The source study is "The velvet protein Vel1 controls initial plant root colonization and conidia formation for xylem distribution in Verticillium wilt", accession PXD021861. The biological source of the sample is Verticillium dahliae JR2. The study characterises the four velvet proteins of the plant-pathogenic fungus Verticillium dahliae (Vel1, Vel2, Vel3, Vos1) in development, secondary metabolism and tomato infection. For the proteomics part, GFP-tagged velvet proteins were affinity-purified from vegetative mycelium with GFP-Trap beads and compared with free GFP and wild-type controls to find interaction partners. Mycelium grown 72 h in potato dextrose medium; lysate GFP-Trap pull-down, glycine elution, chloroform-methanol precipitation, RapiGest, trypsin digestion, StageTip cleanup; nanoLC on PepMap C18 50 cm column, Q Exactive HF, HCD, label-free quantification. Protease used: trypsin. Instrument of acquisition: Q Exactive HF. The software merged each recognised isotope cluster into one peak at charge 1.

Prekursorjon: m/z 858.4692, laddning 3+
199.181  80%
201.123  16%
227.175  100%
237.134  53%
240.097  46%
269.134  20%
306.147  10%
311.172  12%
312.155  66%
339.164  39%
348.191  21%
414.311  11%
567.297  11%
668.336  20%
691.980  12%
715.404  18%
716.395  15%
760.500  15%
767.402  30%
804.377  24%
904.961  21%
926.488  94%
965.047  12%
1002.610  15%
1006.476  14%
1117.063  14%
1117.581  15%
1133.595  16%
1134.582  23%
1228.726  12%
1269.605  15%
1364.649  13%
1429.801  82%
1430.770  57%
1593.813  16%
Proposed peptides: {"ILIPVDLSEYPSN(deam)EEIASTLLKK": "20%", "ILIPVDLSEYPSNEEIASTLLKK picked at isotope +1": "15%"}
Measured neutral mass: 2572.386 Da
Marked peaks for the leading candidate:
y7 760.500
y9 1002.610
y13 1430.770
y14 1593.813
y20^2 1117.581
b2 227.175
a2 199.181
int. PVD 312.155